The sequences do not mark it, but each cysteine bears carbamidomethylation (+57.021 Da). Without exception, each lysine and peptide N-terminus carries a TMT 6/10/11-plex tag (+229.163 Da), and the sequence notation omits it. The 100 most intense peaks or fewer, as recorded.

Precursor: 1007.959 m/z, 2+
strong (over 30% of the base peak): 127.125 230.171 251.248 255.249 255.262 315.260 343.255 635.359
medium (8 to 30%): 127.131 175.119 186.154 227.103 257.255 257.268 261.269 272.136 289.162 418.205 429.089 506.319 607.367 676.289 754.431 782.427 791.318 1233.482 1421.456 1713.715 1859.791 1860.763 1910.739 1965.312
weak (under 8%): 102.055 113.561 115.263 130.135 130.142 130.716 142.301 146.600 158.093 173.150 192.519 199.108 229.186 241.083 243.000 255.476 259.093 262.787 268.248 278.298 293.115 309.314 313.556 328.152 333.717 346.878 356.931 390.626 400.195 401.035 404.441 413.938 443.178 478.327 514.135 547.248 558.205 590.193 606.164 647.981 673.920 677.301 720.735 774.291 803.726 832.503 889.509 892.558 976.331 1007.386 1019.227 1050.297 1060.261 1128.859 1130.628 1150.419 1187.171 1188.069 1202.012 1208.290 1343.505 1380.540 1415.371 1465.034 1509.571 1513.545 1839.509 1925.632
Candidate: IYEFPETDDEEENR, 99%
Modified residues: only the fixed ones; Molecular formula: C84[13C]4H128N19[15N]O34; Theoretical neutral mass: 2013.9006 Da; Explained intensity: 47%; Bond coverage: 10 of 13; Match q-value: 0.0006; Observed mass: 2013.903 Da; Order not fixed by the main ion series: P5-D8
Peak assignments:
whole tag: 230.171
b3+: 635.359
b1+: 343.255
a1+: 315.260
reporter ion: 127.125
y6+: 791.318
y10+: 1233.482
b4+: 782.427
y5+: 676.289
y2+: 289.162
y1+: 175.119
reporter ion: 127.131
a4+: 754.431
a3+: 607.367
y2-NH3+: 272.136
b2+: 506.319
y3+: 418.205
reporter ion: 130.135
internal-PET: 328.152
internal-PETD: 443.178
y11+: 1380.540
internal-PETDD: 558.205
reporter ion: 130.142
y6-NH3+: 774.291
y1-NH3+: 158.093
immonium E: 102.055
a2+: 478.327
y4+: 547.248
y3-H2O+: 400.195

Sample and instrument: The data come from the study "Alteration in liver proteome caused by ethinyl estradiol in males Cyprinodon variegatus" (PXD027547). Taxon: Cyprinodon variegatus. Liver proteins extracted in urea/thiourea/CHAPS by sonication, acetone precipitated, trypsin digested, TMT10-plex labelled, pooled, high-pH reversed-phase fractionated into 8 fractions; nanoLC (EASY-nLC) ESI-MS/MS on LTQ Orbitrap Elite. The sample: run type: fraction series; material: liver; sex: male; TMT mix: 5 ethinyl estradiol 100 ng/L pools and 5 solvent control (DMSO) pools; time: 7 days exposure. Proteins were subjected to digestion with trypsin. The mass spectrometer used for acquisition was LTQ Orbitrap Elite.